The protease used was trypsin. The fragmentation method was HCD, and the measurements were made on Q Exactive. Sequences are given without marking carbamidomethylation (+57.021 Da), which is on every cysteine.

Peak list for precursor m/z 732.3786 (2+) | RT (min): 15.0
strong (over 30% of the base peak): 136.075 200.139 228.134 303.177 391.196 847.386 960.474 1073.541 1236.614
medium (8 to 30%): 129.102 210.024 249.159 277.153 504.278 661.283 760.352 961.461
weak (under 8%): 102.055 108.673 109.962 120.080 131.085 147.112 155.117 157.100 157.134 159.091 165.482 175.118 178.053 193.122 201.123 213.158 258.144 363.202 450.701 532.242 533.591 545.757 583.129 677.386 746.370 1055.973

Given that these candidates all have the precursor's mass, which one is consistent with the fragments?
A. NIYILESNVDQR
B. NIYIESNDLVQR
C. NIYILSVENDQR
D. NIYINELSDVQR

NIYILSVENDQR, option C.

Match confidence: very strong
Peak identities: [(175.118, "y1"), (303.177, "y2"), (532.242, "y4"), (661.283, "y5"), (760.352, "y6"), (847.386, "y7"), (960.474, "y8"), (1073.541, "y9"), (1236.614, "y10"), (228.134, "b2"), (391.196, "b3"), (504.278, "b4"), (200.139, "a2"), (363.202, "a3"), (201.123, "internal LS"), (249.159, "internal IY-CO"), (277.153, "internal IY"), (102.055, "imm(E)"), (136.075, "imm(Y)")]